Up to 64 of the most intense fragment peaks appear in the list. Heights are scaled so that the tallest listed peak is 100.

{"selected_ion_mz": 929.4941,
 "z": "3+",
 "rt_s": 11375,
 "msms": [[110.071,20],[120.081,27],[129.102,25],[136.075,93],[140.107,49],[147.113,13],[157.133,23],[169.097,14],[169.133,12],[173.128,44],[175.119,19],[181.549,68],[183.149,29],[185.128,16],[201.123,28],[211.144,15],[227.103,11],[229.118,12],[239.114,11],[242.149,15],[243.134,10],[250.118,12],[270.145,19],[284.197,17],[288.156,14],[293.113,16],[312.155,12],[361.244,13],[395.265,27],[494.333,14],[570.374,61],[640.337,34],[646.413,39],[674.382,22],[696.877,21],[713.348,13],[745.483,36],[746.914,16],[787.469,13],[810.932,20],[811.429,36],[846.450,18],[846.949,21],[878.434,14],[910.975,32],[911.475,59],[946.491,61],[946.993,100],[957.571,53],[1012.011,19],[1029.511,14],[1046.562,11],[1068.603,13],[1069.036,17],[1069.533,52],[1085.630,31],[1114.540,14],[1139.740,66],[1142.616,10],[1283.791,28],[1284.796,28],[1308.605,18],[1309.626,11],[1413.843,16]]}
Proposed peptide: ALVSEEGEGKNPVDYIQGLLDLK[Propionyl]SR
Confidence: 40%
Other possibilities: another sequence or form, probability 60%
Observed mass: 2785.460 Da
Interpreted peaks:
- 136.075: imm Y
- 957.571: y8
- 1085.630: y9
- 157.133: a2
- 674.382: y5
- 175.119: y1
- 284.197: b3
- 185.128: b2
- 1114.540: b11
- 1068.603: y9-NH3
- 787.469: y6
- 713.348: b14²⁺

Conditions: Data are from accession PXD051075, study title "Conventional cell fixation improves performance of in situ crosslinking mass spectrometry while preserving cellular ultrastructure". The study's record names Escherichia coli and Homo sapiens. Sample conditions: strain: A549; material: cells; treatment: no fixation; dose: 1 mM labeling reagent; time: 30 min labeling; medium: Ham's F-12K with 10% FBS. The proteins had been digested by trypsin. Precursors were fragmented using HCD; instrument: Orbitrap Eclipse.